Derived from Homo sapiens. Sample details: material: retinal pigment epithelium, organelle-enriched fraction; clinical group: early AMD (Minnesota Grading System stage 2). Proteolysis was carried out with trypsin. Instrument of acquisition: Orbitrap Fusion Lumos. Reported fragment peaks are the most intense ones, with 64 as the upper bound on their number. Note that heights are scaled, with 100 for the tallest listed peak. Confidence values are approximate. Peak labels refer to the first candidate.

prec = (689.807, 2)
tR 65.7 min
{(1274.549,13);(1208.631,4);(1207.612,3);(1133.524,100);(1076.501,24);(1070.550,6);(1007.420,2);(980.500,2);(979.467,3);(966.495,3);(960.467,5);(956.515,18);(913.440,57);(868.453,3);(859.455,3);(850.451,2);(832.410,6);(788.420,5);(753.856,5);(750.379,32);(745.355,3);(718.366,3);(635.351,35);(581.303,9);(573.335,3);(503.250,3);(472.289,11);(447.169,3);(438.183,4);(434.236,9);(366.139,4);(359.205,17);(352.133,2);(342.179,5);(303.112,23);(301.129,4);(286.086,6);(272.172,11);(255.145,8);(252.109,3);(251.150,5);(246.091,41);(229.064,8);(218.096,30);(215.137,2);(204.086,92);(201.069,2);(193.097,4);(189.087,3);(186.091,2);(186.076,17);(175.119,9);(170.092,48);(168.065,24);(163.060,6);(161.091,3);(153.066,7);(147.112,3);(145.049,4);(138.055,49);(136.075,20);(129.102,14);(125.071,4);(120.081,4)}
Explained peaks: 175.119 (y1 +R) | 272.172 (y2 +P) | 359.205 (y3 +S) | 472.289 (y4 +I) | 635.351 (y5 +Y) | 750.379 (y6 +D) | 913.440 (y7 +Y) | 1076.501 (y8 +Y) | 1133.524 (y9 +G) | 246.091 (b2 +NM) | 303.112 (b3 +G) | 255.145 (y2-NH3) | 342.179 (y3-NH3) | 229.064 (b2-NH3) | 286.086 (b3-NH3) | 218.096 (a2) | 352.133 (int MGY) | 136.075 (imm Y)
Potential peptides:
  NMGYYDYISPR | 99%
Mods: none; Molecular formula: C62H87N15O19S; Matched intensity: 51%; Cleavages seen: 9 of 10; Protein's organism: Homo sapiens; Residues the ladder does not order: N1-M2